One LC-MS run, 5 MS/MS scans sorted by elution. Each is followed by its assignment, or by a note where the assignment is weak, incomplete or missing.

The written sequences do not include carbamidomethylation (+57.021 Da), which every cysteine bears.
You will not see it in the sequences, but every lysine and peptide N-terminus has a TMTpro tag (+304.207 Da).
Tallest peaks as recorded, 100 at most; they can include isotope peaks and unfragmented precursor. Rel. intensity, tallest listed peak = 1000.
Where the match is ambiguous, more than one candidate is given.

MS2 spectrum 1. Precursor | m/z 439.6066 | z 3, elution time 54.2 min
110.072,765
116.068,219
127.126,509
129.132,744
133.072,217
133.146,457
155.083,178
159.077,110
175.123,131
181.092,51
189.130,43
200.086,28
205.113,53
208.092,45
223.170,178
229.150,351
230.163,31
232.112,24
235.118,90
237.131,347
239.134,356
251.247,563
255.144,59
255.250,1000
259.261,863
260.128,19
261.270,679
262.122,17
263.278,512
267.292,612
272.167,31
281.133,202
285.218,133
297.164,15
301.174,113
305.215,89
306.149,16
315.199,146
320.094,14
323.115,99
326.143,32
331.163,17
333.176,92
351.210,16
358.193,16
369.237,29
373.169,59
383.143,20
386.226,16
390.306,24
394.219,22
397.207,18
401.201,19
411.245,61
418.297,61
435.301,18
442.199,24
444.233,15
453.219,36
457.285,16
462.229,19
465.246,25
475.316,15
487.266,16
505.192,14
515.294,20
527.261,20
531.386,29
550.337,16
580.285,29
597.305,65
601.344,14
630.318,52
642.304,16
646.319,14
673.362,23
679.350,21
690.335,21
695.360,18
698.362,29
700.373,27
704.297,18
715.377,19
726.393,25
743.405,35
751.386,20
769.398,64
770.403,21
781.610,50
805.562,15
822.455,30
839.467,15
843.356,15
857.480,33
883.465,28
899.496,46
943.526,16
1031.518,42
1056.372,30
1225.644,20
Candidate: unassigned

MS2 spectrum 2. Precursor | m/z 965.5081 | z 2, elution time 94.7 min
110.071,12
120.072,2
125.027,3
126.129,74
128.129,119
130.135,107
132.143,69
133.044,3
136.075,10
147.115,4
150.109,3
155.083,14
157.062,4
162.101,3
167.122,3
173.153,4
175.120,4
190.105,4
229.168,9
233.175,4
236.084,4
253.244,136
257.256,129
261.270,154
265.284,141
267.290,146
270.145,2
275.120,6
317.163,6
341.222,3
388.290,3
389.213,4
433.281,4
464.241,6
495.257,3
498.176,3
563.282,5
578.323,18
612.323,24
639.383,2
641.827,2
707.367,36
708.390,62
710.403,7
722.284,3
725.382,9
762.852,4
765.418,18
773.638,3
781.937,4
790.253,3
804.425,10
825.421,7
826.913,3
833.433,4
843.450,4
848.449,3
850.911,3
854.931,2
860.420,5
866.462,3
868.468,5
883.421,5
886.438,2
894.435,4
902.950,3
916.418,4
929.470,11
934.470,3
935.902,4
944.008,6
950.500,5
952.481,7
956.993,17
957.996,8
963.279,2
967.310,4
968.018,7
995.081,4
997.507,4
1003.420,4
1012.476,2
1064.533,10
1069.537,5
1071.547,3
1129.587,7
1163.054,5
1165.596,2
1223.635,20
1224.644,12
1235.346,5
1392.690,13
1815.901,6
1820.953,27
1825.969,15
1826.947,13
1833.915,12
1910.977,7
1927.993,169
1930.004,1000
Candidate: no confident match

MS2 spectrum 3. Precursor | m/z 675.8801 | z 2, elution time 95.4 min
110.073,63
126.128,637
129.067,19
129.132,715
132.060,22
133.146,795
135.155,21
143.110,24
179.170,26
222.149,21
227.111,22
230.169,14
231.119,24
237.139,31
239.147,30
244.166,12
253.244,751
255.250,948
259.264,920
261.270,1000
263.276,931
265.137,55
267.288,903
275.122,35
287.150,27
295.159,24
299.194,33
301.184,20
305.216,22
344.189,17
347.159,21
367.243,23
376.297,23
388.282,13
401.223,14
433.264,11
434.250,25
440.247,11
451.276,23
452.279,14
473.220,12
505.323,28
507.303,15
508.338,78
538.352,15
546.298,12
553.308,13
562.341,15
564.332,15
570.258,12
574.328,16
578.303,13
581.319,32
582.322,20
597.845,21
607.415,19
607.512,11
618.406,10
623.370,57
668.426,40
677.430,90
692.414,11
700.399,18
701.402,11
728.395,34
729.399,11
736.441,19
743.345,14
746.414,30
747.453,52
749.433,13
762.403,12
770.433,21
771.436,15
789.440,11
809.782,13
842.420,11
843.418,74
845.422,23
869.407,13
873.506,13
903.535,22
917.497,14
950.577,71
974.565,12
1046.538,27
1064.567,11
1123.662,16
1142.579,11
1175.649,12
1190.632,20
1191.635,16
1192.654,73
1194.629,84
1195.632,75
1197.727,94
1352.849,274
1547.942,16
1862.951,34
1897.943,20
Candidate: unidentified

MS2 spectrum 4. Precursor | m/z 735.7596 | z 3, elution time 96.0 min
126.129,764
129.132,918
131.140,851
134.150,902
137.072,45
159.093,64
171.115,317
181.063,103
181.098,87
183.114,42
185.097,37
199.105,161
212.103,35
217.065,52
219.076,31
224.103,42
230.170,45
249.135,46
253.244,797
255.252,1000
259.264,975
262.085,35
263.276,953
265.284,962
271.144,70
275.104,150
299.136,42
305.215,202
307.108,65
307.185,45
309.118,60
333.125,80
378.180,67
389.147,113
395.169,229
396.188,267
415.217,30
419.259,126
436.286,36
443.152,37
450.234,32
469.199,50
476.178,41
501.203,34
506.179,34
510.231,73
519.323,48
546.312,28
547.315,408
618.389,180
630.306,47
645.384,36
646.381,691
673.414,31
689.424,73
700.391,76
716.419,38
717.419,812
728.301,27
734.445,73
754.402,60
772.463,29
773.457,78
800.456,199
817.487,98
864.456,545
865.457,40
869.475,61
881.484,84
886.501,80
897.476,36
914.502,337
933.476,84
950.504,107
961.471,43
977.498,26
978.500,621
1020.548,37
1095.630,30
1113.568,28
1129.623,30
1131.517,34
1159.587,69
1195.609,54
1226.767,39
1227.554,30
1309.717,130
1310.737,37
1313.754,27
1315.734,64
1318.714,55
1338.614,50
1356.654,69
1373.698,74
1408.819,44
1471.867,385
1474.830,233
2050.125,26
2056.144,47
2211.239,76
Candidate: no confident match

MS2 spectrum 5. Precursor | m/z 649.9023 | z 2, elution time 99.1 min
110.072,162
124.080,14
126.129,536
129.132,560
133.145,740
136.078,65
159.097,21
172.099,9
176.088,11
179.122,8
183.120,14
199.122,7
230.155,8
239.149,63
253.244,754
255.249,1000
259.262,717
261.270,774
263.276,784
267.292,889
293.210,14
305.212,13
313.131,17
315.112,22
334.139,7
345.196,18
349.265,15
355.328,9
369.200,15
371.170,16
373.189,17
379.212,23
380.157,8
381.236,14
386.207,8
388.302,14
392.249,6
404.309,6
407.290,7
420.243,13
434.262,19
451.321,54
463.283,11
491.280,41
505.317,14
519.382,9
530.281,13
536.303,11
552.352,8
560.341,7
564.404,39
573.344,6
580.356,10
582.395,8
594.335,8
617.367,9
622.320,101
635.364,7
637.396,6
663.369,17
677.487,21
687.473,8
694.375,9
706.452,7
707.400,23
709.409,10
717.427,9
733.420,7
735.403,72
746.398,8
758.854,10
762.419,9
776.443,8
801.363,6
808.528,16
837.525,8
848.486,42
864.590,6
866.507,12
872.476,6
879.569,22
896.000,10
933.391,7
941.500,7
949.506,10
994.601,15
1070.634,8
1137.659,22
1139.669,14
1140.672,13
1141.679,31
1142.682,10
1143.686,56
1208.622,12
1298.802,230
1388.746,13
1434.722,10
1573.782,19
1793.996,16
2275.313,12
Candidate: not identified

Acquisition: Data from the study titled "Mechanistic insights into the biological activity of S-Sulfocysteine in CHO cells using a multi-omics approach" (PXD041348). The sample analysed here came from Cricetulus griseus. Recorded for this sample: run type: fraction series; strain: CHO-K1 GS; material: cells; extract: tryptic peptides, high pH reversed-phase fraction; fraction: fraction 3. The peptides come from proteins digested with trypsin. The spectra were recorded on timsTOF Pro.